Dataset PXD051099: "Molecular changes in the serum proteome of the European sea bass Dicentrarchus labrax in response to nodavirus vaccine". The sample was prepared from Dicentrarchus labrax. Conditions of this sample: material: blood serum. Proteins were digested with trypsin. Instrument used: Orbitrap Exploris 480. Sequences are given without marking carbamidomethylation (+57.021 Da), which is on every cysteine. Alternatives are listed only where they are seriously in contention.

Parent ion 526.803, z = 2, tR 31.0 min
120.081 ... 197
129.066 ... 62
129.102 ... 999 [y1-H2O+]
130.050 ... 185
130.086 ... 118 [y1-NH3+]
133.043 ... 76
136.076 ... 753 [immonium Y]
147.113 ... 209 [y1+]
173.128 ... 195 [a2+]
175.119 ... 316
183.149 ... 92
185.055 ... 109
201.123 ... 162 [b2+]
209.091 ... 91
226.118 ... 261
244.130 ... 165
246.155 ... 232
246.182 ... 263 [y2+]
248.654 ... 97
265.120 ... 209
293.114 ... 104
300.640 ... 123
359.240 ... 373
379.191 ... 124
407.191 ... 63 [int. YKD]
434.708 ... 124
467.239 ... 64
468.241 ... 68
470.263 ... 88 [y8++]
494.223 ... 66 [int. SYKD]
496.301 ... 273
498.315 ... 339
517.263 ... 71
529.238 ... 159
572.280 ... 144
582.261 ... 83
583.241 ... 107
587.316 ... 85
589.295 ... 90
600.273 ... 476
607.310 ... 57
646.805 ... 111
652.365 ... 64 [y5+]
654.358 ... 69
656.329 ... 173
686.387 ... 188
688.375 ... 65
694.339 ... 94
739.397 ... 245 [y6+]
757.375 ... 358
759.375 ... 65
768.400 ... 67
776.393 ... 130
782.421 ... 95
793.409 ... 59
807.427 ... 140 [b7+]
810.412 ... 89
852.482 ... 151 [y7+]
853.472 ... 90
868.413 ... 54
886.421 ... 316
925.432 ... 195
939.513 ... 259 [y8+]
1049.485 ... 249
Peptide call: ISLSYKDVK, 0.99
Modifications: none
Chemical formula: C48H81N11O15
Calculated monoisotopic mass: 1051.5914 Da
Explained intensity: 34%
Bond coverage: 6 of 8
Protein match: Vitellogenin domain-containing protein (pum2, A0A8C4GTF6)
Position in protein: 1486-1494
Protein's organism: Dicentrarchus labrax
Measured neutral mass: 1051.591 Da
Order taken from the database: Y5-D7